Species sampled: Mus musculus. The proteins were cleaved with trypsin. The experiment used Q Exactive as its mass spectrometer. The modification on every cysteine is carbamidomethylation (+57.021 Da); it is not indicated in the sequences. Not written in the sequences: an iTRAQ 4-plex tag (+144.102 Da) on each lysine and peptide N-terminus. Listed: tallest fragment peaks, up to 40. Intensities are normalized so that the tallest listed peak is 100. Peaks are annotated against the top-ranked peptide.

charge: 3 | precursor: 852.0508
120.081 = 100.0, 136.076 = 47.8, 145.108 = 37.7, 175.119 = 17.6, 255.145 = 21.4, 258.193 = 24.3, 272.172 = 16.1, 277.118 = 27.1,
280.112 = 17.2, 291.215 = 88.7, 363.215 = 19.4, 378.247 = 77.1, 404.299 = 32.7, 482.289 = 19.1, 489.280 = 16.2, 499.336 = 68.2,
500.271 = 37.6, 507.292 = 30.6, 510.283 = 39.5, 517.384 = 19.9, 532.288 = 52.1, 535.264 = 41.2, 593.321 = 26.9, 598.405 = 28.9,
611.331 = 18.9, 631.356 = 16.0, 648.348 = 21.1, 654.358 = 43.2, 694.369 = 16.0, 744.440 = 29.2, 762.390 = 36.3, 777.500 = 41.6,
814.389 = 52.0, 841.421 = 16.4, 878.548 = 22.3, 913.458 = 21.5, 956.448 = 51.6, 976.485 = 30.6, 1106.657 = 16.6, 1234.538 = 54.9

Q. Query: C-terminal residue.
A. Lysine, K.

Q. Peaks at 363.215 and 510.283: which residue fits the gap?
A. Here the gap is 147.068, a match for phenylalanine (F) with its residue mass of 147.068.

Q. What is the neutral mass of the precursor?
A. 2553.131 Da, i.e. (m/z − 1.00728) × 3.

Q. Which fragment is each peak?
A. 291.215 y1+, 378.247 y2+, 507.292 y3+, 654.358 y4+, 814.389 y5+, 913.458 y6+, 363.215 b2+, 510.283 b3+, 611.331 b4+, 841.421 b6+, 956.448 b7+, 1234.538 b9+, 489.280 y3-H2O+, 593.321 b4-H2O+, 694.369 b5-H2O+, 482.289 a3+, 277.118 internal FE, 120.081 immonium F, 136.076 immonium Y, 145.108 whole tag

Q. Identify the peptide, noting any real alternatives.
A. FAFTTEDYDMFEVCFESK
Confidence in the match: 0.99

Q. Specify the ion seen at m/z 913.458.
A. Peak m/z 913.458 -> y6+: the last 6 residues (VCFESK), charge 1+.

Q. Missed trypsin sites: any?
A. No site was missed.

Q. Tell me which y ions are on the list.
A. y1, y2, y3, y4, y5 and y6.

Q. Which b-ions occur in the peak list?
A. b2, b3, b4, b6, b7 and b9.